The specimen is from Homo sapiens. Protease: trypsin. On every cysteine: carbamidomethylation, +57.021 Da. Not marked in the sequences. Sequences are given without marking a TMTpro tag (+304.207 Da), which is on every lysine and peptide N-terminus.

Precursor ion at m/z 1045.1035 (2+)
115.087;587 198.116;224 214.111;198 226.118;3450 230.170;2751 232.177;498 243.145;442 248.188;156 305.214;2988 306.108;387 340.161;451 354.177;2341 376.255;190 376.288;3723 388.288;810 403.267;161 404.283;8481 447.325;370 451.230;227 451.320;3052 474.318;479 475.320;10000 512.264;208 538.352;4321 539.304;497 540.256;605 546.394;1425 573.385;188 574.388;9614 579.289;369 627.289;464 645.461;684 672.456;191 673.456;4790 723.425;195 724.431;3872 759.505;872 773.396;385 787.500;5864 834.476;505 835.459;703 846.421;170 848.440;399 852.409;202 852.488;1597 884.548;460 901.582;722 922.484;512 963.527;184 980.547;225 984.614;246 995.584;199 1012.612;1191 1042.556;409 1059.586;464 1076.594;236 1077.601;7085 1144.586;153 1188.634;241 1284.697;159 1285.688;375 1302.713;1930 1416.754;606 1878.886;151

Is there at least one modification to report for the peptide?
None.

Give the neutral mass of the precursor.
It comes to 2088.192 Da, via (m/z − 1.00728) × 2.

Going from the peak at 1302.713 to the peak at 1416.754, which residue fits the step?
The gap amounts to 114.041; the matching residue is asparagine (N) at residue mass 114.043.

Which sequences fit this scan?
VAVVNPQPQQWSK (prob. 99%)

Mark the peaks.
226.118 int PQ; 305.214 cleaved tag; 340.161 int NPQ; 354.177 int QPQ; 376.288 a1; 404.283 b1; 447.325 a2; 451.230 int PQPQ; 451.320 y1; 475.320 b2; 538.352 y2; 539.304 y6^2+; 540.256 int PQQW; 546.394 a3; 574.388 b3; 579.289 int PQPQQ; 627.289 int PQQWS; 645.461 a4; 673.456 b4; 724.431 y3; 759.505 a5; 787.500 b5; 834.476 y4-H2O; 835.459 y4-NH3; 852.488 y4; 884.548 b6; 963.527 y5-NH3; 980.547 y5; 984.614 a7; 995.584 b7-NH3; 1012.612 b7; 1059.586 y6-H2O; 1077.601 y6; 1188.634 y7-NH3; 1284.697 y8-H2O; 1285.688 y8-NH3; 1302.713 y8; 1416.754 y9

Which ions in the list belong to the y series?
y1, y2, y3, y4, y5, y6, y8 and y9.